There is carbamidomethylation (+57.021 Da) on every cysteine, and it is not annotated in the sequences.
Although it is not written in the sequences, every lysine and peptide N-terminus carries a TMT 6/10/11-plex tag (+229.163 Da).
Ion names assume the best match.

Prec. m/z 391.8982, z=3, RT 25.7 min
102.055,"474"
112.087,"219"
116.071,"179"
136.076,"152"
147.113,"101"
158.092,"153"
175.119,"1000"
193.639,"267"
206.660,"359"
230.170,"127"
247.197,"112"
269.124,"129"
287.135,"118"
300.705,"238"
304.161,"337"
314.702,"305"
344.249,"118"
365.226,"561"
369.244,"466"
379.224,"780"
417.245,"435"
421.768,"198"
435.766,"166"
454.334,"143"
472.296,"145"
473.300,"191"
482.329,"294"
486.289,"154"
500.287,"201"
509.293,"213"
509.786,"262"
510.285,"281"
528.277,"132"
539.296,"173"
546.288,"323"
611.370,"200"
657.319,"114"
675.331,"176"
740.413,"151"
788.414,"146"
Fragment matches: 175.119 y1 +R, 304.161 y2 +E, 417.245 y3 +I, 546.288 y4 +E, 675.331 y5 +E, 788.414 y6 +L, 193.639 b1++ +R, 314.702 b3++ +LE, 379.224 b4++ +E, 435.766 b5++ +I, 500.287 b6++ +E, 158.092 y1-NH3, 287.135 y2-NH3, 528.277 y4-H2O, 657.319 y5-H2O, 482.329 b2-NH3, 611.370 b3-NH3, 740.413 b4-NH3, 102.055 Imm-E, 112.087 Imm-R-NH3, 230.170 intact tag
Interpretation: RLEEIER
Estimated probability: 45%
Competing matches: RLEELER (25%); RIEELER (15%); RIEEIER (15%)
The I/L forms fit the peaks equally well.
Precursor neutral mass: 1172.673 Da

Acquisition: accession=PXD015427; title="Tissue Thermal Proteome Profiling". The sample under study is from Rattus norvegicus. The enzyme used for digestion was trypsin. The spectra come from Q Exactive, and fragmentation was by HCD.